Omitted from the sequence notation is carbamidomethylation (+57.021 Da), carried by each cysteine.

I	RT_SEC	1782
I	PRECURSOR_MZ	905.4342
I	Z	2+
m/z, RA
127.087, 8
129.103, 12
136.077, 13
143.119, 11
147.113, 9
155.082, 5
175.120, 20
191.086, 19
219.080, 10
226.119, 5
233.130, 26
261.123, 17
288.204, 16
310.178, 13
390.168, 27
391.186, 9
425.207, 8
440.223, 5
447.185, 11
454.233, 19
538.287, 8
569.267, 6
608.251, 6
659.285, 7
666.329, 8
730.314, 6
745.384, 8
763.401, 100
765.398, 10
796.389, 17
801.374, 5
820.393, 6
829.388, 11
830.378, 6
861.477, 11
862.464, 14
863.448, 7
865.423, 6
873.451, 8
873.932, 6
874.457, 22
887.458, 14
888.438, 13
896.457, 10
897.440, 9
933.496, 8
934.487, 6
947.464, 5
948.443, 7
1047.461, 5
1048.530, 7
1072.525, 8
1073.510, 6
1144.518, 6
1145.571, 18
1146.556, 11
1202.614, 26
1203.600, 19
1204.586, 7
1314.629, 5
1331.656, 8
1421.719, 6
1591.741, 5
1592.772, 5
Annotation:
- 147.113: y1
- 310.178: y2
- 425.207: y3
- 538.287: y4
- 763.401: y7
- 862.464: y8
- 933.496: y9
- 1048.530: y10
- 1145.571: y11
- 1202.614: y12
- 1331.656: y13
- 666.329: y13^2
- 1591.741: y15
- 796.389: y15^2
- 219.080: b2
- 1047.461: b10
- 1144.518: b11
- 129.103: y1-H2O
- 745.384: y7-H2O
- 1314.629: y13-NH3
- 155.082: b2-CH4SO
- 191.086: a2
- 226.119: int. PGA
- 233.130: int. PY-CO
- 261.123: int. PY
- 390.168: int. PYQ[+0.9840]
- 447.185: int. PYQ[+0.9840]G
- 454.233: int. PGALD
- 136.077: immonium Y
Interpretation: M[+15.9949]APYQ[+0.9840]GPDAVPGALDYK - 95%
Elemental formula: C81H120N18O27S; Error: +13.7 ppm; Intensity explained: 58%; Backbone bonds with an ion: 13 of 16; Source protein: Alpha-actinin-4 (ACTN4, O43707); Protein positions: 883-899; Neutral mass: 1808.854 Da

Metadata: This one is from Homo sapiens. Conditions of this sample: material: kidney biopsy, formalin-fixed paraffin-embedded; clinical group: focal segmental glomerulosclerosis (children). The protease used was trypsin. Instrument and fragmentation method: Q Exactive HF, HCD.